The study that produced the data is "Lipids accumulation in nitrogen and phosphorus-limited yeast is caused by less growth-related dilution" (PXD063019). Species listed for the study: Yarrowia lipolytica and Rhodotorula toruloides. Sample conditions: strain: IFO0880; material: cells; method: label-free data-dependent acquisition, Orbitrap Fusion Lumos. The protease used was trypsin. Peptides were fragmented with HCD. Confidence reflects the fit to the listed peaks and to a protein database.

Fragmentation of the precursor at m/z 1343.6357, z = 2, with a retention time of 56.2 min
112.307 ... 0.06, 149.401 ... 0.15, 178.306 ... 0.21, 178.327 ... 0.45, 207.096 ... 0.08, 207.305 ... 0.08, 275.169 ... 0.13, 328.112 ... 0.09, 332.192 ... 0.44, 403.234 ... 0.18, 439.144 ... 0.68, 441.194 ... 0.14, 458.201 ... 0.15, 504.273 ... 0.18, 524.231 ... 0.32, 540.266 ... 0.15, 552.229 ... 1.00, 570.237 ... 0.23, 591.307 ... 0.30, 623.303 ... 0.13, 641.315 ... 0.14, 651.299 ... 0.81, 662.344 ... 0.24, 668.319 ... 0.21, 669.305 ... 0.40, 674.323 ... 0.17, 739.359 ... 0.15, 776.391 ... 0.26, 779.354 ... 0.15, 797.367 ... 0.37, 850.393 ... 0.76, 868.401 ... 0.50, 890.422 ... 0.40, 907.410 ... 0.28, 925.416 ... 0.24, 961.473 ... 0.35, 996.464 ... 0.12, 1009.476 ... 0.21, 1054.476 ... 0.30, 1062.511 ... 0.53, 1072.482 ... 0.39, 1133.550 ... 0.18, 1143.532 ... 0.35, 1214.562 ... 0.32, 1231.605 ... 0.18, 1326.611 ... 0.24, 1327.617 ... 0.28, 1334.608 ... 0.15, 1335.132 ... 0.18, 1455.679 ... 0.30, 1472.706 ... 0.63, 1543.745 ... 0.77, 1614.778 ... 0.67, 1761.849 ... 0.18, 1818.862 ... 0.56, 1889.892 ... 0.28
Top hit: EPDDLVQAGFAAQPNATANNASTAGGAK 99%
Mods: none
Calculated monoisotopic mass: 2685.2631 Da
Mass error: -2.3 ppm
Explained intensity: 86%
Cleavages seen: 19 of 27
Observed mass: 2685.257 Da
Labelled peaks: 275.169 [y(3)], 328.112 [internal PDD], 332.192 [y(4)], 403.234 [y(5)], 439.144 [b(4)-H2O], 441.194 [internal PDDL], 504.273 [y(6)], 540.266 [internal PDDLV], 552.229 [b(5)-H2O], 570.237 [b(5)], 591.307 [y(7)], 641.315 [a(6)], 651.299 [b(6)-H2O], 662.344 [y(8)], 668.319 [internal PDDLVQ], 669.305 [b(6)], 776.391 [y(9)], 779.354 [b(7)-H2O], 797.367 [b(7)], 850.393 [b(8)-H2O], 868.401 [b(8)], 890.422 [y(10)], 907.410 [b(9)-H2O], 925.416 [b(9)], 961.473 [y(11)], 1009.476 [y(22) 2+], 1054.476 [b(10)-H2O], 1062.511 [y(12)], 1072.482 [b(10)], 1133.550 [y(13)], 1143.532 [b(11)], 1214.562 [b(12)], 1327.617 [y(15)-NH3], 1334.608 [p-H2O 2+], 1335.132 [p-NH3 2+], 1455.679 [y(16)-NH3], 1472.706 [y(16)], 1543.745 [y(17)], 1614.778 [y(18)], 1761.849 [y(19)], 1818.862 [y(20)], 1889.892 [y(21)]